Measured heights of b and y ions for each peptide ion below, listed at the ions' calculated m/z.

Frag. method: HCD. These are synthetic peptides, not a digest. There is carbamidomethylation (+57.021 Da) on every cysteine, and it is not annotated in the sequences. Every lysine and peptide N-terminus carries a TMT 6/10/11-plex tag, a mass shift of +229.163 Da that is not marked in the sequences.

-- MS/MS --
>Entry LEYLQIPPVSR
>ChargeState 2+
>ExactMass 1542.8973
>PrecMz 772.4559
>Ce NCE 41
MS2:
175.119 <50> [y1]
262.151 <10> [y2]
343.254 <49> [b1]
361.219 <2> [y3]
458.272 <13> [y4]
472.297 <77> [b2]
555.325 <92> [y5]
635.360 <71> [b3]
668.409 <16> [y6]
748.444 <65> [b4]
796.468 <14> [y7]
876.503 <100> [b5]
909.552 <16> [y8]
989.587 <19> [b6]
1072.615 <27> [y9]
1201.658 <21> [y10]

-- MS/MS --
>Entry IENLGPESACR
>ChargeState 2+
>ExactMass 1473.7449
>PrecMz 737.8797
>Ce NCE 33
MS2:
175.119 <68> [y1]
335.150 <11> [y2]
343.254 <82> [b1]
406.187 <11> [y3]
472.297 <80> [b2]
493.219 <94> [y4]
586.340 <87> [b3]
699.424 <73> [b4]
719.314 <34> [y6]
756.445 <100> [b5]
776.336 <88> [y7]
853.498 <3> [b6]
889.420 <31> [y8]
982.541 <46> [b7]
1003.463 <51> [y9]
1069.573 <15> [b8]
1132.505 <68> [y10]
1140.610 <19> [b9]
1300.641 <14> [b10]

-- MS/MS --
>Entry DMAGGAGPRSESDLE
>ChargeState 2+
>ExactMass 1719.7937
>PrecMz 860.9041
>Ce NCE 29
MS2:
148.060 <2> [y1]
261.145 <3> [y2]
345.197 <30> [b1]
476.238 <8> [b2]
521.769 <7> [b9^2]
547.275 <9> [b3]
565.285 <2> [b10^2]
604.296 <3> [b4]
629.806 <10> [b11^2]
661.318 <4> [b5]
673.322 <3> [b12^2]
730.836 <100> [b13^2]
732.355 <8> [b6]
787.378 <17> [b14^2]
789.376 <7> [b7]
932.432 <1> [y8]
989.453 <2> [y9]
1060.491 <2> [y10]
1117.512 <2> [y11]
1174.533 <5> [y12]
1245.571 <4> [y13]

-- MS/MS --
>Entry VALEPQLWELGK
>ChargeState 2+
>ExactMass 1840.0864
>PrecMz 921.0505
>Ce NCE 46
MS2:
329.239 <74> [b1]
376.276 <13> [y1]
400.276 <100> [b2]
433.297 <25> [y2]
513.360 <41> [b3]
546.381 <19> [y3]
642.402 <36> [b4]
675.424 <9> [y4]
739.455 <3> [b5]
861.503 <6> [y5]
867.514 <7> [b6]
974.587 <2> [y6]
980.598 <2> [b7]
1199.699 <2> [y8]

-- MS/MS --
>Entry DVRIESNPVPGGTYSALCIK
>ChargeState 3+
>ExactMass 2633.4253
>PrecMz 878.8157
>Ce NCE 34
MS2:
300.687 <6> [b3^2]
345.197 <12> [b1]
376.276 <33> [y1]
421.750 <7> [b5^2]
444.266 <2> [b2]
465.266 <6> [b6^2]
489.360 <17> [y2]
522.288 <57> [b7^2]
570.814 <100> [b8^2]
600.367 <1> [b3]
620.348 <37> [b9^2]
621.342 <5> [y9^2]
649.390 <26> [y3]
668.875 <1> [b10^2]
697.385 <2> [b11^2]
698.379 <5> [y11^2]
725.896 <2> [b12^2]
762.474 <13> [y4]
776.420 <2> [b13^2]
796.439 <2> [y13^2]
833.512 <8> [y5]
842.493 <2> [b5]
901.468 <2> [b15^2]
920.544 <9> [y6]
929.525 <2> [b6]
936.986 <1> [b16^2]
1043.568 <11> [b7]
1083.607 <3> [y7]
1140.621 <2> [b8]
1239.689 <8> [b9]
1241.676 <3> [y9]
1298.698 <2> [y10]
1395.750 <16> [y11]

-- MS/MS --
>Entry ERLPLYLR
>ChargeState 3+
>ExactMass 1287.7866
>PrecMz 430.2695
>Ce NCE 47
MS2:
175.119 <100> [y1]
258.161 <60> [b2^2]
288.203 <19> [y2]
314.703 <8> [b3^2]
359.213 <41> [b1]
363.229 <17> [b4^2]
419.771 <6> [b5^2]
451.266 <31> [y3]
465.798 <2> [y7^2]
515.314 <5> [b2]
564.350 <23> [y4]
661.403 <26> [y5]
774.487 <4> [y6]
838.535 <1> [b5]

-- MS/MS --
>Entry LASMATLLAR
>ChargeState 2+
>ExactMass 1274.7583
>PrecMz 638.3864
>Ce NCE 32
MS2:
175.119 <100> [y1]
246.156 <6> [y2]
343.254 <75> [b1]
414.291 <30> [b2]
472.324 <6> [y4]
501.323 <9> [b3]
632.364 <20> [b4]
644.409 <12> [y6]
703.401 <23> [b5]
804.449 <46> [b6]
862.482 <43> [y8]
917.533 <47> [b7]
933.519 <94> [y9]
1030.617 <34> [b8]
1101.654 <43> [b9]